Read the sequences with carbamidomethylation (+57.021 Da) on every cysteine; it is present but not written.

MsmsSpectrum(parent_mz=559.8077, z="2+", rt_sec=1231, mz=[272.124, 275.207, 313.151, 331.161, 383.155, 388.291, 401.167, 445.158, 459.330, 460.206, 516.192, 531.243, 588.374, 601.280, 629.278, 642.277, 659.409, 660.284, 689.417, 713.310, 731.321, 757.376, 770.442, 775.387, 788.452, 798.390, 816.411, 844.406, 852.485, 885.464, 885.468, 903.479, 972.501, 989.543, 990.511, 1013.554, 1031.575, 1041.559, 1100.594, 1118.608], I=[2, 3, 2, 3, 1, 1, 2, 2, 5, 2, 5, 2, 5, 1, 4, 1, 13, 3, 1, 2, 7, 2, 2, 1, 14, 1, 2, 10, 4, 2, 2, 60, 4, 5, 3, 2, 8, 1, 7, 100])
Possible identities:
  SKDAQ[+0.9840]KALEK [0.75]
  SKDQ[+0.9840]AKALEK [0.25]
Observed mass: 1117.601 Da
Matched peaks, assuming the first:
313.15  b3-H2O
331.16  b3
531.24  b5
588.37  y5
770.44  y7-H2O
788.45  y7
885.47  y8-H2O
903.48  y8
972.50  b9
1013.55  y9-H2O
1031.58  y9
1118.61  precursor

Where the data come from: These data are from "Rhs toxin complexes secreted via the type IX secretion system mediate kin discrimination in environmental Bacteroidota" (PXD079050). Sample origin: Chryseobacterium nematophagum. Sample conditions: material: culture supernatant (secreted proteins); time: overnight culture; extract: TCA precipitation. The proteins underwent trypsin digestion. These spectra were measured on timsTOF HT.